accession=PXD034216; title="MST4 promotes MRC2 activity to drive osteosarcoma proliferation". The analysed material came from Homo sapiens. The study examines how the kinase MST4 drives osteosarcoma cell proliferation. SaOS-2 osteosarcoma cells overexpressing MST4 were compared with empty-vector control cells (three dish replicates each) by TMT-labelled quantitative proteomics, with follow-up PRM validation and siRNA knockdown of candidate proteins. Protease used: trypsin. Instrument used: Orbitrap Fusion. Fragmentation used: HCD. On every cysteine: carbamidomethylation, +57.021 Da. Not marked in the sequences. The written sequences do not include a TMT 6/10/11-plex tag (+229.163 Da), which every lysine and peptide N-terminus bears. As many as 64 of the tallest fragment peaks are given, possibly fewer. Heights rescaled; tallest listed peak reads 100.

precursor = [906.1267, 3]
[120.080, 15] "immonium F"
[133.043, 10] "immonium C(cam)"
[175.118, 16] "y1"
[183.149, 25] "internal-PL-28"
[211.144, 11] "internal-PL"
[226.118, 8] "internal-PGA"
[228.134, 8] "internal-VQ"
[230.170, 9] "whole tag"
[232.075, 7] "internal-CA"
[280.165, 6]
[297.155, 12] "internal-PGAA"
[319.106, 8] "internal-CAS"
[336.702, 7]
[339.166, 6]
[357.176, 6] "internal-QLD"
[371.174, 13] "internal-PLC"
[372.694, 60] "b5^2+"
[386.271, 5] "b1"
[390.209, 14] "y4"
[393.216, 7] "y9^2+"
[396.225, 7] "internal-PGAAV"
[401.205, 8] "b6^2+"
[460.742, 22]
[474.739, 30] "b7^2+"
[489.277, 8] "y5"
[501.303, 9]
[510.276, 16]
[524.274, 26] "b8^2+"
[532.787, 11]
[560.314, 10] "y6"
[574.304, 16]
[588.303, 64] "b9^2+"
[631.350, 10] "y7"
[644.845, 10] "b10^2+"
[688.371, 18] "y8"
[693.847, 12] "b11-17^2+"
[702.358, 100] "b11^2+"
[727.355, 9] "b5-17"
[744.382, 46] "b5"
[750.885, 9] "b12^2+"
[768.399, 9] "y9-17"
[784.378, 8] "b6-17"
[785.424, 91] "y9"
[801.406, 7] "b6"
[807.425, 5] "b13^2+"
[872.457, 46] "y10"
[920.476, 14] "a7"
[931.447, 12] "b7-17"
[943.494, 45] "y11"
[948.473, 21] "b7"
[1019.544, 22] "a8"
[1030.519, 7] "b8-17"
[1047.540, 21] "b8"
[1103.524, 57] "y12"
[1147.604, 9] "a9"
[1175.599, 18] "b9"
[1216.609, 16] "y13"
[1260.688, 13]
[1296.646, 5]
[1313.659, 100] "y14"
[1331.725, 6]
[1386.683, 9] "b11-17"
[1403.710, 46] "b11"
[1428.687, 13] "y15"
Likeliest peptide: RDGADGFVQLDPLCASPGAAVGASR (confidence 0.99)
Molecular formula: C112[13C]4H187N34[15N]O38S | Calculated mass: 2715.3602 Da | Error: -0.7 ppm | Share of listed intensity explained: 91% | From protein: ATPase family gene 2 protein homolog B (AFG2B, Q9BVQ7) | Location: 65-89 | Species: Homo sapiens | Observed mass: 2715.358 Da | Stretches of unproven order: D2-D5, G22-S24